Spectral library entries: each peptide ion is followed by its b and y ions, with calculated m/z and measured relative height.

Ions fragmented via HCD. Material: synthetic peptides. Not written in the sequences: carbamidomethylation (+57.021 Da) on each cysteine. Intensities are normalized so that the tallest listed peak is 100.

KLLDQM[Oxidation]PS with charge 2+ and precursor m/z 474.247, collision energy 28
203.103; I=100 (y_2)
242.186; I=2 (b_2)
299.682; I=4 (b_5++)
350.138; I=5 (y_3)
355.270; I=7 (b_3)
373.199; I=6 (b_6++)
470.297; I=6 (b_4)
598.356; I=16 (b_5)
745.391; I=28 (b_6)

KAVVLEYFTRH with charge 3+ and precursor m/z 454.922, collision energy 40
156.077; I=68 (y_1)
200.139; I=11 (b_2)
207.116; I=3 (y_3++)
280.651; I=13 (y_4++)
299.208; I=32 (b_3)
312.178; I=16 (y_2)
362.182; I=6 (y_5++)
398.276; I=63 (b_4)
413.226; I=89 (y_3)
483.246; I=2 (y_7++)
511.360; I=33 (b_5)
560.294; I=100 (y_4)
640.403; I=16 (b_6)
723.357; I=58 (y_5)
803.466; I=2 (b_7)
852.400; I=34 (y_6)
965.484; I=17 (y_7)
1064.552; I=6 (y_8)

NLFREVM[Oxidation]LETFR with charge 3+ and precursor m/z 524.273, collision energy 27
175.119; I=2 (y_1)
228.134; I=9 (b_2)
322.187; I=2 (y_2)
333.184; I=2 (y_5++)
375.203; I=1 (b_3)
380.211; I=1 (b_6++)
406.702; I=2 (y_6++)
423.235; I=12 (y_3)
453.729; I=4 (b_7++)
552.278; I=15 (y_4)
598.808; I=8 (y_9++)
660.346; I=11 (b_5)
665.362; I=23 (y_5)
672.342; I=100 (y_10++)
728.884; I=8 (y_11++)
759.415; I=4 (b_6)
812.397; I=4 (y_6)
906.450; I=3 (b_7)

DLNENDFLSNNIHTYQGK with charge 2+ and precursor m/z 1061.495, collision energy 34
147.113; I=10 (y_1)
204.134; I=54 (y_2)
229.118; I=53 (b_2)
332.193; I=34 (y_3)
343.161; I=42 (b_3)
472.204; I=23 (b_4)
495.256; I=53 (y_4)
581.286; I=4 (y_10++)
586.247; I=5 (b_5)
596.304; I=61 (y_5)
701.274; I=18 (b_6)
733.363; I=100 (y_6)
846.447; I=17 (y_7)
848.342; I=9 (b_7)
960.490; I=16 (y_8)
1074.533; I=21 (y_9)
1161.565; I=59 (y_10)
1274.649; I=28 (y_11)
1421.717; I=13 (y_12)
1536.744; I=8 (y_13)
1650.787; I=5 (y_14)

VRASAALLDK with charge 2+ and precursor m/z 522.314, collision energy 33
147.113; I=48 (y_1)
256.177; I=4 (b_2)
262.140; I=67 (y_2)
278.664; I=3 (b_6++)
327.214; I=2 (b_3)
335.206; I=3 (b_7++)
375.224; I=19 (y_3)
414.246; I=2 (b_4)
472.780; I=1 (y_9++)
485.283; I=8 (b_5)
488.308; I=4 (y_4)
556.320; I=65 (b_6)
559.345; I=2 (y_5)
669.404; I=100 (b_7)
717.414; I=2 (y_7)
782.488; I=34 (b_8)
788.451; I=6 (y_8)
897.515; I=43 (b_9)

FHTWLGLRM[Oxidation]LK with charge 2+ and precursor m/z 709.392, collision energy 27
147.113; I=9 (y_1)
260.197; I=3 (y_2)
285.135; I=100 (b_2)
386.182; I=28 (b_3)
563.333; I=5 (y_4)
567.329; I=9 (y_9++)
572.262; I=6 (b_4)
579.797; I=5 (b_9++)
635.858; I=19 (y_10++)
636.340; I=25 (b_10++)
676.417; I=4 (y_5)
685.346; I=13 (b_5)
733.439; I=31 (y_6)
846.523; I=19 (y_7)
1011.552; I=3 (b_8)
1032.602; I=28 (y_8)
1133.650; I=54 (y_9)
1271.672; I=3 (b_10)

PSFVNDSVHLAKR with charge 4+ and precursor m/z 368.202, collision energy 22
175.119; I=9 (y_1)
185.092; I=12 (b_2)
241.826; I=3 (y_6+++)
244.171; I=3 (y_4++)
270.836; I=8 (y_7+++)
303.214; I=4 (y_2)
309.179; I=7 (y_8+++)
312.701; I=69 (y_5++)
332.160; I=35 (b_3)
347.193; I=3 (y_9+++)
362.235; I=72 (y_6++)
374.251; I=14 (y_3)
405.751; I=73 (y_7++)
431.229; I=36 (b_4)
463.264; I=100 (y_8++)
487.335; I=26 (y_4)
520.286; I=42 (y_9++)
545.272; I=9 (b_5)
569.820; I=4 (y_10++)
624.394; I=15 (y_5)
660.299; I=7 (b_6)
723.462; I=1 (y_6)

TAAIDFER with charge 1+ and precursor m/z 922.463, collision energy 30
173.092; I=9 (b_2)
175.119; I=56 (y_1)
244.129; I=31 (b_3)
304.162; I=7 (y_2)
357.213; I=6 (b_4)
451.230; I=100 (y_3)
472.240; I=11 (b_5)
566.257; I=8 (y_4)

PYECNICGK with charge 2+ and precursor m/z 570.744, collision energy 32
147.113; I=9 (y_1)
204.134; I=24 (y_2)
261.123; I=36 (b_2)
364.165; I=66 (y_3)
390.166; I=17 (b_3)
477.249; I=14 (y_4)
522.218; I=5 (y_8++)
550.197; I=7 (b_4)
591.292; I=15 (y_5)
664.240; I=11 (b_5)
751.323; I=47 (y_6)
777.324; I=7 (b_6)
880.365; I=100 (y_7)
937.354; I=1 (b_7)
1043.428; I=88 (y_8)

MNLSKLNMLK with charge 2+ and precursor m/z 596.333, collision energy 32
147.113; I=36 (y_1)
246.091; I=100 (b_2)
260.197; I=16 (y_2)
359.175; I=25 (b_3)
373.733; I=1 (y_6++)
391.237; I=8 (y_3)
401.218; I=1 (b_7++)
417.249; I=5 (y_7++)
446.207; I=4 (b_4)
466.738; I=2 (b_8++)
473.791; I=21 (y_8++)
505.280; I=18 (y_4)
530.813; I=38 (y_9++)
574.302; I=9 (b_5)
618.364; I=27 (y_5)
687.386; I=19 (b_6)
746.459; I=20 (y_6)
801.429; I=11 (b_7)
833.491; I=74 (y_7)
932.469; I=14 (b_8)
946.575; I=39 (y_8)
1045.553; I=5 (b_9)
1060.618; I=19 (y_9)

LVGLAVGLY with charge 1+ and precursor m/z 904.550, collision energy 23
213.160; I=1 (b_2)
270.181; I=6 (b_3)
295.165; I=2 (y_2)
352.187; I=3 (y_3)
383.265; I=11 (b_4)
451.255; I=18 (y_4)
454.302; I=72 (b_5)
522.292; I=20 (y_5)
553.371; I=100 (b_6)
610.392; I=50 (b_7)
635.376; I=4 (y_6)
692.398; I=13 (y_7)
723.476; I=82 (b_8)

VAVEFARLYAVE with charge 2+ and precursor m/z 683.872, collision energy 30
148.060; I=100 (y_1)
171.113; I=77 (b_2)
247.129; I=87 (y_2)
270.181; I=21 (b_3)
318.166; I=7 (y_3)
387.219; I=8 (b_7++)
443.761; I=7 (b_8++)
481.229; I=8 (y_4)
525.293; I=9 (b_9++)
546.292; I=4 (b_5)
560.811; I=9 (b_10++)
750.414; I=9 (y_6)
773.430; I=11 (b_7)
821.452; I=29 (y_7)
968.520; I=42 (y_8)
1049.578; I=40 (b_9)
1097.563; I=47 (y_9)
1120.615; I=95 (b_10)
1196.631; I=37 (y_10)
1219.683; I=21 (b_11)
1267.668; I=9 (y_11)